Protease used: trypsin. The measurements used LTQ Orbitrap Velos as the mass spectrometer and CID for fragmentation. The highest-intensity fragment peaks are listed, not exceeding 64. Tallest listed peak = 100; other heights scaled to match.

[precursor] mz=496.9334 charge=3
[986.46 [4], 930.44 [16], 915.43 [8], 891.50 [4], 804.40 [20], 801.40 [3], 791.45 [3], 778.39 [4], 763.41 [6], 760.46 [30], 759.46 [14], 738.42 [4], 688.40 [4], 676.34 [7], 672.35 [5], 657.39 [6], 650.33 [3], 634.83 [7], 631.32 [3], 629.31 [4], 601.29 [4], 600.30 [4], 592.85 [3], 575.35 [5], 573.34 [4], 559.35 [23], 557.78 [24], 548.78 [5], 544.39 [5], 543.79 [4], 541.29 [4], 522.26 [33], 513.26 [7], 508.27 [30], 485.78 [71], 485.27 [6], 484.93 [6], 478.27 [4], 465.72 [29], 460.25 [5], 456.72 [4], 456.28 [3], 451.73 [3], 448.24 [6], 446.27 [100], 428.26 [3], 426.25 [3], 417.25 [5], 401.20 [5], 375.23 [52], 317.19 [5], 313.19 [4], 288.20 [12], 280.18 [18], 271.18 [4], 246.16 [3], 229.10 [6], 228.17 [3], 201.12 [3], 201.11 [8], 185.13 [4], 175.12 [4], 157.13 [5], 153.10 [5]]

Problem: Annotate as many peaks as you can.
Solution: 175.12 [y1+], 288.20 [y2+], 375.23 [y3+], 446.27 [y4+], 559.35 [y5+], 280.18 [y5++], 688.40 [y6+], 228.17 [b2+], 456.28 [b4+], 801.40 [b7+], 401.20 [b7++], 930.44 [b8+], 465.72 [b8++], 522.26 [b9++], 557.78 [b10++], 601.29 [b11++], 271.18 [y2-NH3+], 428.26 [y4-H2O+], 456.72 [b8-H2O++], 513.26 [b9-H2O++], 548.78 [b10-H2O++], 157.13 [internal IA-CO], 185.13 [internal IA], 201.12 [internal SL]

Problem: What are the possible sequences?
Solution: VKDLTDEEIASLR [confident, 99%]

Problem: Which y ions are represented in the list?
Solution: y1, y2, y3, y4, y5 and y6.

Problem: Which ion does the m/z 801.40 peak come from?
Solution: It is b7+ at m/z 801.40: the first 7 residues (VKDLTDE), charge 1+.

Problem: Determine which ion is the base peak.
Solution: m/z 446.27 is due to y4+, that is, the last 4 residues (ASLR), charge 1+.